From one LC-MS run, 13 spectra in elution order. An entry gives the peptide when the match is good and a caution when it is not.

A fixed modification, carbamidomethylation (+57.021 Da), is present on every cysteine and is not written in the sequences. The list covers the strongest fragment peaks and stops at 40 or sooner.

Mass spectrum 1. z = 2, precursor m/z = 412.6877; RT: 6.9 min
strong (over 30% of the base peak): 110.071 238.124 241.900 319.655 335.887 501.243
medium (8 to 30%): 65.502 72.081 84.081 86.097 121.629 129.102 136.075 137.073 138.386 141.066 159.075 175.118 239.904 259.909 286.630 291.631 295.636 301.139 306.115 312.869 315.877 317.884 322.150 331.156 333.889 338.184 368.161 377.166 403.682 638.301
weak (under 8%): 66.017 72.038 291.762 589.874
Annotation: none made
Leading candidate: unidentified

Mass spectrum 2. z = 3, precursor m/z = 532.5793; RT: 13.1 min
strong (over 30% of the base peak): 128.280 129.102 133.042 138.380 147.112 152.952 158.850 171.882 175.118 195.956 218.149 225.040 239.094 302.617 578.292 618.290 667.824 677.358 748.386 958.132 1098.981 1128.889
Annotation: none made
Leading candidate: unassigned

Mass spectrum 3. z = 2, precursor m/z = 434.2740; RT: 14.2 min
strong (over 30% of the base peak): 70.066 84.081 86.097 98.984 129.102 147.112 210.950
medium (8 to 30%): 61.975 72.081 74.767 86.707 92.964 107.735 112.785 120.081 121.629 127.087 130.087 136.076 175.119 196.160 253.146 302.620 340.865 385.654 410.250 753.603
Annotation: none made
Leading candidate: no reliable match

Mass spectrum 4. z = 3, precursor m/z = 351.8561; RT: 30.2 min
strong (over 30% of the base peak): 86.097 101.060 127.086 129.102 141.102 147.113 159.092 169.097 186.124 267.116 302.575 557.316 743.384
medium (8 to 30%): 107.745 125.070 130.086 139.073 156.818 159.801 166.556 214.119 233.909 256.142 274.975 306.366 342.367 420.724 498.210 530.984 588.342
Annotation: none made
Leading candidate: unidentified

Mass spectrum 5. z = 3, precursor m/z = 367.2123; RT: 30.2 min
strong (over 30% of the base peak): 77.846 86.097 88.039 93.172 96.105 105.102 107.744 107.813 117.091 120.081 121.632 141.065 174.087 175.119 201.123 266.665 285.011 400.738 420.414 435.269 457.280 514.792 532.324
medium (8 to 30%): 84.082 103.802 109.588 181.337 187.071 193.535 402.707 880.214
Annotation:
86.10	imm. L/I
88.04	imm. D
175.12	y1
187.07	b2
400.74	y6++
457.28	y7++
514.79	y8++
Leading candidate: ADLNLEIRR [90%]
Modified residues: none
Molecular formula: C46H82N16O15
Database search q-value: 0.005

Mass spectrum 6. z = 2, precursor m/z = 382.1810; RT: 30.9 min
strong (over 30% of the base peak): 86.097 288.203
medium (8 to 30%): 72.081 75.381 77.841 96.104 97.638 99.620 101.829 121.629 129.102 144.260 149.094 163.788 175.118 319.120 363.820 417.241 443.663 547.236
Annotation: none made
Leading candidate: unidentified

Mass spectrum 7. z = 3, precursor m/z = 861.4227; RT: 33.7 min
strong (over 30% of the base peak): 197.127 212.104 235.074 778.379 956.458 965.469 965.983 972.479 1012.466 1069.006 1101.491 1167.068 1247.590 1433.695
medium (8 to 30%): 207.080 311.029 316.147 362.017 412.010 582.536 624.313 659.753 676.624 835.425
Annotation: none made
Leading candidate: no confident match

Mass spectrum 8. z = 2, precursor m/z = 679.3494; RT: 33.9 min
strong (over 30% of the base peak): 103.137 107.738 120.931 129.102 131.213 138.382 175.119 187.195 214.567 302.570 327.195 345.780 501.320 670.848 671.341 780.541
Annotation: none made
Leading candidate: unassigned

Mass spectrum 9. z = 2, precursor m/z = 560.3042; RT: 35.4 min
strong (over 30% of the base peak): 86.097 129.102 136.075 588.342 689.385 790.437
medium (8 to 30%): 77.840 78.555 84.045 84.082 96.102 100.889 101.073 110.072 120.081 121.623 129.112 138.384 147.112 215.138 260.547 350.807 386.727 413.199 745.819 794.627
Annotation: none made
Leading candidate: no peptide assigned

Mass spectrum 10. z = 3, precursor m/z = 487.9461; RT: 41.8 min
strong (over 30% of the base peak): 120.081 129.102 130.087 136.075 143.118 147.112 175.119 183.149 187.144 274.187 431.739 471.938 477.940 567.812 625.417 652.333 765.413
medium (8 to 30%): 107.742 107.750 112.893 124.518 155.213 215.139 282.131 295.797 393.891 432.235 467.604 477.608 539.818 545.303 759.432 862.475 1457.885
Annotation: none made
Leading candidate: no reliable match

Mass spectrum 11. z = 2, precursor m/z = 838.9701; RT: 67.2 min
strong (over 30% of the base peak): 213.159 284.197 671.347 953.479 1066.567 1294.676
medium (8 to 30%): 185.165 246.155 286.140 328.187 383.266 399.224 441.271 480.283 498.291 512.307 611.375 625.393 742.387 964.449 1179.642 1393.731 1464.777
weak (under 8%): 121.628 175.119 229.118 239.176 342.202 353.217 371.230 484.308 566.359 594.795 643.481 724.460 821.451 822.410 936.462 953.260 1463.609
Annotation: none made
Leading candidate: no reliable match

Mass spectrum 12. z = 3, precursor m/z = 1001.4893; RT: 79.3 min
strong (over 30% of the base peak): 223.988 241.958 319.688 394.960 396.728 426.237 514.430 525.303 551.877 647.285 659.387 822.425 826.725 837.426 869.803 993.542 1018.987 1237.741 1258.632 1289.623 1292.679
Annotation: none made
Leading candidate: not identified

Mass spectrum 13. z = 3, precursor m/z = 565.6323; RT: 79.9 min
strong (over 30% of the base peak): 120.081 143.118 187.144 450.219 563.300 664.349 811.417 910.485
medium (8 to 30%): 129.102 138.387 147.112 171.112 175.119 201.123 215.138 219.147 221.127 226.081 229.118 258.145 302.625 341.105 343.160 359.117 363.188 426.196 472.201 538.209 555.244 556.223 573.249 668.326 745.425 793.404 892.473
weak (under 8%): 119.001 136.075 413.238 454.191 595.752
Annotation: none made
Leading candidate: unidentified

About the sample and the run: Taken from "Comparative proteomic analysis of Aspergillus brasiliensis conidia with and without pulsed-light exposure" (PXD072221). The sample under study is from Aspergillus brasiliensis CBS 101740. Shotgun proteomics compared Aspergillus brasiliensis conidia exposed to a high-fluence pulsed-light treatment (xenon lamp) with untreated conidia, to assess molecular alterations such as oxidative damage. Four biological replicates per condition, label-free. Experimental condition: strain: CBS 101740; material: conidia; treatment: pulsed light; dose: 1.24 J/cm2. Digestion of the proteins employed trypsin. The instrument was Q Exactive HF.